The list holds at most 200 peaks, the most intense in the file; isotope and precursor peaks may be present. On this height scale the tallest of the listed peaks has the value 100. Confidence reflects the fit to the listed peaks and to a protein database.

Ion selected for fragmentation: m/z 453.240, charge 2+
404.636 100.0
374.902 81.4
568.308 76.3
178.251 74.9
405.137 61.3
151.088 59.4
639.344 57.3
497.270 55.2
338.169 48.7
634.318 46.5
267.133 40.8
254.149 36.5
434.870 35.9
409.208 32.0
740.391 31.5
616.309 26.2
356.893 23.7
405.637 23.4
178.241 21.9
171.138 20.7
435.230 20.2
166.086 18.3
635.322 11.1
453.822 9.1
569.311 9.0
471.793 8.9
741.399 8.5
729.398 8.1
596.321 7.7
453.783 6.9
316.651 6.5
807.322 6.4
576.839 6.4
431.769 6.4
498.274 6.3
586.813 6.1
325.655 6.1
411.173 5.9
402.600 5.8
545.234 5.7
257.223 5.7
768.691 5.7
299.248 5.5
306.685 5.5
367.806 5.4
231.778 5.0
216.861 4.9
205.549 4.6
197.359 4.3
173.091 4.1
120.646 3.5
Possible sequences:
#1 ASLPQAATF, 0.99
PTMs: none
Share of listed intensity explained: 44%
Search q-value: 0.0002
Source protein: Genetic suppressor element 1 (GSE1, Q14687)
Precursor neutral mass: 904.465 Da
Order not shown by the fragments: A1-L3, P4-Q5
Matched peaks:
y1: 166.086
y2: 267.133
y3: 338.169
y4: 409.208
y6: 634.318
b5: 497.270
b6: 568.308
b7: 639.344
b8: 740.391
y6-H2O: 616.309
y7-H2O: 729.398
b3-H2O: 254.149
int AT: 173.091
b5 M+1: 498.274
b6 M+1: 569.311
y6 M+1: 635.322
b8 M+1: 741.399

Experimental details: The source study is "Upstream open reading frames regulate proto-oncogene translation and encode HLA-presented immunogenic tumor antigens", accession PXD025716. The sample analysed here came from Homo sapiens. Sample details: material: CD34-enriched hematopoietic progenitor cells from mobilized blood; clinical group: benign (no hematological malignancy); extract: HLA class I peptides (W6/32 immunoaffinity); method: nano-LC-MS/MS, Orbitrap Fusion Lumos, CID, positive. Enzyme field: none; sample not digested. Which fragmentation method? CID.